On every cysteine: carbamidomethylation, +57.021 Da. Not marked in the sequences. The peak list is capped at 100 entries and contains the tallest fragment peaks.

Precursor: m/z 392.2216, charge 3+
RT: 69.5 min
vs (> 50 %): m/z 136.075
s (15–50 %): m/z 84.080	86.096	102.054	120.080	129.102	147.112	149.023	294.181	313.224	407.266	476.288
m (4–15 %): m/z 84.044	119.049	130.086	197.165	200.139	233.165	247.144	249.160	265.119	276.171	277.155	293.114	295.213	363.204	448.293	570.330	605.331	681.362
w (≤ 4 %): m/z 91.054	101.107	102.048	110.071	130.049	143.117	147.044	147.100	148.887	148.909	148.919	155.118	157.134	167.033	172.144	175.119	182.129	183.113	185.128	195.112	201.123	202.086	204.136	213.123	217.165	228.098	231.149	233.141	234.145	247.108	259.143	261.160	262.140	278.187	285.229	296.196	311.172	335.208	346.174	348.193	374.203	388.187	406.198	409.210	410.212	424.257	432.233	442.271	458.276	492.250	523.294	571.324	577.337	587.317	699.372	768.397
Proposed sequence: KAIYEYLFK (confidence 99%)
Modifications: none
Formula: C59H87N11O14
Error: -0.4 ppm
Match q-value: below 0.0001
From protein: Ribosomal protein RPS10 (RPS10, A0A125YIP8)
Position in protein: 17-25
What each peak is: 84.04 = imm E-18; 84.08 = imm K-17; 86.10 = imm L/I; 101.11 = a1; 102.05 = imm E; 120.08 = imm F; 129.10 = y1-18; 130.09 = y1-17; 136.08 = imm Y; 147.11 = y1; 157.13 = internal AI-28; 172.14 = a2; 182.13 = b2-18; 183.11 = b2-17; 185.13 = internal AI; 200.14 = b2; 204.14 = y3^2+; 233.17 = internal LF-28; 261.16 = internal LF; 265.12 = internal YE-28; 276.17 = y2-18; 277.16 = y2-17; 285.23 = a3; 293.11 = internal YE; 294.18 = y2; 295.21 = b3-18; 296.20 = b3-17; 313.22 = b3; 348.19 = internal AIY; 388.19 = internal IYE-18; 406.20 = internal IYE; 407.27 = y3; 432.23 = b7-18^2+; 448.29 = a4; 458.28 = b4-18; 476.29 = b4; 570.33 = y4; 577.34 = a5; 587.32 = b5-18; 605.33 = b5; 681.36 = y5-18; 699.37 = y5; 768.40 = b6

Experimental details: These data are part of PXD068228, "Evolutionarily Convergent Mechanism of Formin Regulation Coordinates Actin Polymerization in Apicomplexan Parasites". This sample is of Toxoplasma gondii ME49 origin. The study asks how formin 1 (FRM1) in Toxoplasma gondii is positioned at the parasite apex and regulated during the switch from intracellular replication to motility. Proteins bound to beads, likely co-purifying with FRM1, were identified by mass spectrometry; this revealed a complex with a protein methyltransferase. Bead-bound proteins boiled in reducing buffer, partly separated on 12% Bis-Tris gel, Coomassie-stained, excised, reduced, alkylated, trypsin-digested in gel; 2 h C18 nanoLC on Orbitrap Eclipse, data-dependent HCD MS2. Enzyme used for proteolysis: trypsin. The instrument in this experiment was Orbitrap Eclipse.